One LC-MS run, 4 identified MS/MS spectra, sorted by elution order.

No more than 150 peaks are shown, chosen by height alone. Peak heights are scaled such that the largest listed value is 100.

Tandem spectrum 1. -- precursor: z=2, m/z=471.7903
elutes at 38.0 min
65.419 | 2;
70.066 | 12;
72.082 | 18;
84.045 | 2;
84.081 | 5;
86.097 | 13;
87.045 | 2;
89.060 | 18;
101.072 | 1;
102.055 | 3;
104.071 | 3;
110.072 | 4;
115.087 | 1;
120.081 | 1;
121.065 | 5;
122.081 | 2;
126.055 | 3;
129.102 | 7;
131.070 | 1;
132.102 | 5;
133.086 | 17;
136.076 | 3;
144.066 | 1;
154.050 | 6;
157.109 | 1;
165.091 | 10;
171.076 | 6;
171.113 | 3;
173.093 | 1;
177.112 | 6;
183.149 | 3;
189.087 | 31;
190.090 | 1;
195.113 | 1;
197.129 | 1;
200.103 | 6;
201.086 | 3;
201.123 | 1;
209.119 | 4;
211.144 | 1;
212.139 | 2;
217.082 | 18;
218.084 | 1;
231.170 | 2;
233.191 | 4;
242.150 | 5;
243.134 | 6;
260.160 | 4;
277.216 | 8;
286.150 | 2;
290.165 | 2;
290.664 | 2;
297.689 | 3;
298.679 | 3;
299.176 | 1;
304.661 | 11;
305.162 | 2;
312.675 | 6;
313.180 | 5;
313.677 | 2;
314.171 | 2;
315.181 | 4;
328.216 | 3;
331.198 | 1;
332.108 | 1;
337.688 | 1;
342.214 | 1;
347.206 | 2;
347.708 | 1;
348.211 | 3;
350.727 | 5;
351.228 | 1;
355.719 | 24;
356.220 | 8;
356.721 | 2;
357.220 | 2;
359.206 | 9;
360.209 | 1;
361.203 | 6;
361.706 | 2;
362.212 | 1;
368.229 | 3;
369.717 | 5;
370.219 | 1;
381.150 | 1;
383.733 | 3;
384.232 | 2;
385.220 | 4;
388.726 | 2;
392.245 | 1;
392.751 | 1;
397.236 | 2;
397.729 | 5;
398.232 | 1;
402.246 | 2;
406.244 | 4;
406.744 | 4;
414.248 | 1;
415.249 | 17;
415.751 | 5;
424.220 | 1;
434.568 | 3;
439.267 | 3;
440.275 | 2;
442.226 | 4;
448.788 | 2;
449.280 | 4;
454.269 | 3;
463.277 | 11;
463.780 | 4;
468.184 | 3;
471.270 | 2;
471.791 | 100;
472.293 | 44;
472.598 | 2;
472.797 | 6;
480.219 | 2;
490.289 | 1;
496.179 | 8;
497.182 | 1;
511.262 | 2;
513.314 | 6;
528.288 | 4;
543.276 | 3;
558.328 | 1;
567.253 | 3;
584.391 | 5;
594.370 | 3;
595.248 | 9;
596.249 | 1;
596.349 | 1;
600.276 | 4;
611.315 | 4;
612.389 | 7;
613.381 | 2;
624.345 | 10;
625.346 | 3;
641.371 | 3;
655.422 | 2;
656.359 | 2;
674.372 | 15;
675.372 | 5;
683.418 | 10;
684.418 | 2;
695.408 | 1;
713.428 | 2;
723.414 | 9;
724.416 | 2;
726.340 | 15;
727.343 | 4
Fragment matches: y1 +L at 132.102, y2 +Q at 260.160, y3 +A at 331.198, b2 +RE at 286.150, b3 +V at 385.220, b4 +K at 513.314, b5 +V at 612.389, b6 +A at 683.418, b6^2 at 342.214, b7^2 +Q at 406.244, y2-H2O at 242.150, y2-NH3 at 243.134, y3-NH3 at 314.171, b5-H2O at 594.370, b5-H2O^2 at 297.689, b7-H2O^2 at 397.236, b7-NH3^2 at 397.729, a5 at 584.391, a6 at 655.422, prec-NH3^2 at 463.277, prec^2 at 471.791, imm. V at 72.082, imm. E-H2O at 84.045, imm. K-NH3 at 84.081, imm. L/I at 86.097, imm. Q at 101.072, imm. E at 102.055, b7-NH3^2 iso1 at 398.232, b7^2 iso1 at 406.744, prec-NH3^2 iso1 at 463.780, prec^2 iso1 at 472.293, prec^2 iso2 at 472.797, b6 iso1 at 684.418
Peptide call: REVKVAQL [99%]
Chemical formula: C41H75N13O12
Measured neutral mass: 941.566 Da
Likely interfering peptide: SEDGDAHVL/2 at m/z 471.71, with b2 at 217.082, y2 at 231.170, b3 at 332.108, y3 at 368.229, y4 at 439.267, y6 at 611.315, y7 at 726.340

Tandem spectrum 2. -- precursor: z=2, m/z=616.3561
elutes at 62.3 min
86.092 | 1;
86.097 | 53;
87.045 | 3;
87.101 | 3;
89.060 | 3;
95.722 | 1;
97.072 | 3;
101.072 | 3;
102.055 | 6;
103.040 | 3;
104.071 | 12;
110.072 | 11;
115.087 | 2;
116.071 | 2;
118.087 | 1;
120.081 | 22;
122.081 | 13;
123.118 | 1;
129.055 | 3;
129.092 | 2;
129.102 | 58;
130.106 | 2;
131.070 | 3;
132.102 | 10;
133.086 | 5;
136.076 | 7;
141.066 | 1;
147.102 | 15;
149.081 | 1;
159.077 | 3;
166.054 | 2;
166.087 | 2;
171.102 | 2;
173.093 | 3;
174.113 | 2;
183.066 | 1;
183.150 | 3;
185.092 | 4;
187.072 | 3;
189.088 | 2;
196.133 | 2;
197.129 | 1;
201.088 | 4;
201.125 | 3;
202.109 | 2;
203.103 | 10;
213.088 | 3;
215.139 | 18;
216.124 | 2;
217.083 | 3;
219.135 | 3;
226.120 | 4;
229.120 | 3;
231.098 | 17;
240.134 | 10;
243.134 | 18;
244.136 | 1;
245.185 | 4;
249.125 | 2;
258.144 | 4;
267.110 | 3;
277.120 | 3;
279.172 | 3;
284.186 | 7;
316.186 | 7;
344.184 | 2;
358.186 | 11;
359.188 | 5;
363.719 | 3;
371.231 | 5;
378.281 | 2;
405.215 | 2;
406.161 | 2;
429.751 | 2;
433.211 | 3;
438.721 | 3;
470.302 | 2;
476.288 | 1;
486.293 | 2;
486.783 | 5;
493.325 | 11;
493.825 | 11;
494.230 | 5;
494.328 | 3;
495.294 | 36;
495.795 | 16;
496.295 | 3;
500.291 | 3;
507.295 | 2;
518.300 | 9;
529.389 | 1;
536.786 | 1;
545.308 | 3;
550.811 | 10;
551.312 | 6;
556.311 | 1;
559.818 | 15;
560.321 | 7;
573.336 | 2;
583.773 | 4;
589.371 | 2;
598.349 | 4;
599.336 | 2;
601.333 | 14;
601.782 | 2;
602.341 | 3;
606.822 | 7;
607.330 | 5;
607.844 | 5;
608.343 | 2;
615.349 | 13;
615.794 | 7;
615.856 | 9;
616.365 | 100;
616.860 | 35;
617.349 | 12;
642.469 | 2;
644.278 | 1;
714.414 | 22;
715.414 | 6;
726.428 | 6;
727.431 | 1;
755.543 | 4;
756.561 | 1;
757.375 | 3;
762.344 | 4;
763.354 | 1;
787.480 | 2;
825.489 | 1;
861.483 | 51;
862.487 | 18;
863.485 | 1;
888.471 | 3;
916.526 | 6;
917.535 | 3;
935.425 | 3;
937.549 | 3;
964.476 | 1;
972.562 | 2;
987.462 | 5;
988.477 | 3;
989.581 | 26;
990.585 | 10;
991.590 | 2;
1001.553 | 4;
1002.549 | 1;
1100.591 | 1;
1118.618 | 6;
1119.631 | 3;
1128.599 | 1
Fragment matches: y1 +L at 132.102, y2 +S at 219.135, y3 +P at 316.186, y5 +RE at 601.333, y6 +I at 714.414, y7 +F at 861.483, y8 +K at 989.581, y8^2 at 495.294, y9 +E at 1118.618, y9^2 at 559.818, b2 +IE at 243.134, b3 +K at 371.231, b4 +F at 518.300, b6 +IR at 787.480, b7 +E at 916.526, b8^2 +P at 507.295, b9^2 +S at 550.811, y2-H2O at 201.125, y8-NH3 at 972.562, y8-H2O^2 at 486.293, y8-NH3^2 at 486.783, b4-H2O at 500.291, a2 at 215.139, prec-NH3^2 at 607.844, int(PS) at 185.092, int(EK-H2O) at 240.134, int(EK) at 258.144, int(EKF) at 405.215, imm. L/I at 86.097, imm. E at 102.055, imm. F at 120.081, imm. L/I iso1 at 87.101, b2 iso1 at 244.136, y8^2 iso1 at 495.795, y8^2 iso2 at 496.295, b9^2 iso1 at 551.312, y9^2 iso1 at 560.321, y5 iso1 at 602.341, prec-NH3^2 iso1 at 608.343, y6 iso1 at 715.414, y7 iso1 at 862.487, y7 iso2 at 863.485, b7 iso1 at 917.535, y8 iso1 at 990.585, y8 iso2 at 991.590
Peptide call: IEKFIREPSL [99%]
Chemical formula: C57H94N14O16
Measured neutral mass: 1230.698 Da

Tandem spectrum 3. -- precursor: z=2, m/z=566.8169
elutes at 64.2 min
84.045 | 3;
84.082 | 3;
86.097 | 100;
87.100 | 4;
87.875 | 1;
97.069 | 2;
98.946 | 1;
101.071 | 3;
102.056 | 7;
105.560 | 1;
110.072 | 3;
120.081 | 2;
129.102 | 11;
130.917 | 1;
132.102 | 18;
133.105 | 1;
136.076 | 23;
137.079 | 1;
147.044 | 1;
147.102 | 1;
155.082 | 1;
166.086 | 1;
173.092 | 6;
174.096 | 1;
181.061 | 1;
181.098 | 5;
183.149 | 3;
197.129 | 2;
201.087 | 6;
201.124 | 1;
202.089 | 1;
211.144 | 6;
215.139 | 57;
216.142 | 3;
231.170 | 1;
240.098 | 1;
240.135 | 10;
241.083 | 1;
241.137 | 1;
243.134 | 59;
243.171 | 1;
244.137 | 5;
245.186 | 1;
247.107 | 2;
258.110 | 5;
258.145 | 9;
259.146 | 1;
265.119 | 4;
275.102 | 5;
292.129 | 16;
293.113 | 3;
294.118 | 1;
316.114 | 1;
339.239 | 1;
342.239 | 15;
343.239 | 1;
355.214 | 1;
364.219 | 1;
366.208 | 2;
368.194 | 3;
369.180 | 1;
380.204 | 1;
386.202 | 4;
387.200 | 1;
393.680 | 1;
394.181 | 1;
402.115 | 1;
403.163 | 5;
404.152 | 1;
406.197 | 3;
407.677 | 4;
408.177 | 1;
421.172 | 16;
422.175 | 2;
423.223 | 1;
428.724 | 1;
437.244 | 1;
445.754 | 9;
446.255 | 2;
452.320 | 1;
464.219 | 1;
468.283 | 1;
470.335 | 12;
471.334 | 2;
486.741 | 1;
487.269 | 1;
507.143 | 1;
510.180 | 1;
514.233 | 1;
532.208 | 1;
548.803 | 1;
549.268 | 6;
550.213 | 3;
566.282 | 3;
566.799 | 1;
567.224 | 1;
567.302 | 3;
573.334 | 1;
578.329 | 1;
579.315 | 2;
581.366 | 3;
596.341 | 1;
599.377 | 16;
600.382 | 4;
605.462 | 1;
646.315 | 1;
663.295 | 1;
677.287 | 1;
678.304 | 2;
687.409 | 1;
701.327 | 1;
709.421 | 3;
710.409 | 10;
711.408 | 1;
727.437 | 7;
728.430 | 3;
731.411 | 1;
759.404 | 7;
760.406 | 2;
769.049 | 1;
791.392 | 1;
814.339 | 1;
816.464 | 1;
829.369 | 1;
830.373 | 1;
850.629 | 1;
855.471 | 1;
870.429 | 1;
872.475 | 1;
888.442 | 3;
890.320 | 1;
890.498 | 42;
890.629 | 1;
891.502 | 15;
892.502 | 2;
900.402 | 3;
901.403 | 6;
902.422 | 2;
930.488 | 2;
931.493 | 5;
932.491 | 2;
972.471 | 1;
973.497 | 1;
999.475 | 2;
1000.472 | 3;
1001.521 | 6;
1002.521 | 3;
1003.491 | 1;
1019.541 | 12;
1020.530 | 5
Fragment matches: y1 +L at 132.102, y2 +L at 245.186, y3 +P at 342.239, y4 +K at 470.335, y5 +E at 599.377, y6 +Q at 727.437, y6^2 at 364.219, y7 +Y at 890.498, y7^2 at 445.754, y8 +E at 1019.541, b2 +IE at 243.134, b3 +Y at 406.197, b5 +QE at 663.295, b6 +K at 791.392, b7 +P at 888.442, b8 +L at 1001.521, y4-H2O at 452.320, y5-H2O at 581.366, y6-H2O at 709.421, y6-NH3 at 710.409, y6-H2O^2 at 355.214, y7-NH3^2 at 437.244, b6-H2O^2 at 387.200, b7-H2O at 870.429, a2 at 215.139, int(PL-CO) at 183.149, int(PL) at 211.144, int(QE-H2O) at 240.098, int(EK-H2O) at 240.135, int(QE) at 258.110, int(EK) at 258.145, int(EY-CO) at 265.119, int(EY-H2O) at 275.102, int(YQ) at 292.129, int(EY) at 293.113, int(KPL) at 339.239, int(QEK-H2O) at 368.194, int(QEK) at 386.202, int(EYQ-H2O) at 403.163, int(EYQ) at 421.172, int(EKPL) at 468.283, int(YQEK) at 549.268, int(EYQE) at 550.213, imm. E-H2O at 84.045, imm. K-NH3 at 84.082, imm. L/I at 86.097, imm. Q at 101.071, imm. E at 102.056, imm. Y at 136.076, imm. L/I iso1 at 87.100, y1 iso1 at 133.105, imm. Y iso1 at 137.079, a2 iso1 at 216.142, int(EK-H2O) iso1 at 241.137, b2 iso1 at 244.137, int(EK) iso1 at 259.146, int(EY) iso1 at 294.118, y3 iso1 at 343.239, int(EYQ) iso1 at 422.175, y7^2 iso1 at 446.255, y4 iso1 at 471.334, y5 iso1 at 600.382, y6-NH3 iso1 at 711.408, y7 iso1 at 891.502, y7 iso2 at 892.502, b8 iso1 at 1002.521
Peptide call: IEYQEKPLL [99%]
Chemical formula: C53H85N11O16
Measured neutral mass: 1131.619 Da
Likely interfering peptide: AEDELRDAVL/2 at m/z 565.79, with b2 at 201.087, y2 at 231.170, b3 at 316.114, y5 at 573.334, b7 at 829.369, b8 at 900.402, y8 at 930.488, b9 at 999.475

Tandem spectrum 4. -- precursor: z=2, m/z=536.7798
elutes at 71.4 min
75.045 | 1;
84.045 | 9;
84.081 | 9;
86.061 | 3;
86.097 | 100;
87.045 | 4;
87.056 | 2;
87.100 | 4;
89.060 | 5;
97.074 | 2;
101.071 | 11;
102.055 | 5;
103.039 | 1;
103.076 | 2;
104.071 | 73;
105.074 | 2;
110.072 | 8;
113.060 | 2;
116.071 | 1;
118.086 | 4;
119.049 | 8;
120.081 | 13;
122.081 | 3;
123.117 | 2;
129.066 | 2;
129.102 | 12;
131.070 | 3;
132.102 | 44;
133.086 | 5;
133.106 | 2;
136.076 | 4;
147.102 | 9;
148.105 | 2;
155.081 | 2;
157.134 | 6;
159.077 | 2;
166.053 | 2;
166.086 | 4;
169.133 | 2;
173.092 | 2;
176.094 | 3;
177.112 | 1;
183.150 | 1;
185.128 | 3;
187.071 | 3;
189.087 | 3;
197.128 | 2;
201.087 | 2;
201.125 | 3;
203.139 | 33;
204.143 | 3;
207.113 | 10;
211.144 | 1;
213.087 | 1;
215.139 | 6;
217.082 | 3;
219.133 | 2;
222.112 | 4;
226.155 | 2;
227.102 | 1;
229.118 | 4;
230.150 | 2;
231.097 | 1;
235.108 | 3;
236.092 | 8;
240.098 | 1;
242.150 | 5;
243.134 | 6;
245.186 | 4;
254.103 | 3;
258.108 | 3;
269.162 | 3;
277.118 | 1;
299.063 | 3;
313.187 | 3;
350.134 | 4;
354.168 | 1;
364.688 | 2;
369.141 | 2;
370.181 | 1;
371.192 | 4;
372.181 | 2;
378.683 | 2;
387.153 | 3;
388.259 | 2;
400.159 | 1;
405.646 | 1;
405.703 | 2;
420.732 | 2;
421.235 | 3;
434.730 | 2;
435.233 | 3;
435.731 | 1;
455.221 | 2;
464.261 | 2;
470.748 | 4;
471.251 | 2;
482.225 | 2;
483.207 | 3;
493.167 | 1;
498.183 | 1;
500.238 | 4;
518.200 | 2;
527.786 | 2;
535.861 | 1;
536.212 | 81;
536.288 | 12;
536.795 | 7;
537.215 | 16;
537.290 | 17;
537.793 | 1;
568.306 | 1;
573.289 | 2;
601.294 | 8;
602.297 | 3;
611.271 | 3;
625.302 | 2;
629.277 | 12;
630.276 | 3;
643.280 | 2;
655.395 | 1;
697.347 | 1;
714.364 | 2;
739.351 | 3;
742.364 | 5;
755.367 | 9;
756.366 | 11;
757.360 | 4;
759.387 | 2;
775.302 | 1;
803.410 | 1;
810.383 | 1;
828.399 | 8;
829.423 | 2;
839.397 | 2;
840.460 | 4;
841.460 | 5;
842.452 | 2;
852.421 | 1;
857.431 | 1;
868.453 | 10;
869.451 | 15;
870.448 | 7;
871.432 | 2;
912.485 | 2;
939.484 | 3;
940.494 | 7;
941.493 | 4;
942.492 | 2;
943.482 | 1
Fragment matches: y1 +L at 132.102, y2 +A at 203.139, b2 +LE at 243.134, b3 +Q at 371.192, b4 +E at 500.238, b5 +E at 629.277, b6 +L at 742.364, y2-H2O at 185.128, y3-H2O at 313.187, b3-NH3 at 354.168, b4-H2O at 482.225, b4-NH3 at 483.207, b5-H2O at 611.271, a2 at 215.139, a6 at 714.364, int(EQE-H2O) at 369.141, int(EQE) at 387.153, imm. E-H2O at 84.045, imm. L/I at 86.097, imm. Q at 101.071, imm. E at 102.055, imm. L/I iso1 at 87.100, y1 iso1 at 133.106, y2 iso1 at 204.143, b5 iso1 at 630.276
Peptide call: LEQEELQAL [99%]
Chemical formula: C46H77N11O18
Measured neutral mass: 1071.545 Da

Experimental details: Sampled organism(s): Homo sapiens. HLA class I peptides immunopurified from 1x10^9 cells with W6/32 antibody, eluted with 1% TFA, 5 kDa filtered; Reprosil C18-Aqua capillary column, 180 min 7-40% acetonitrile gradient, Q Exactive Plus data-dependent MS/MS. A protease was not used on the sample before the peptides were measured. Spectra were acquired by HCD fragmentation.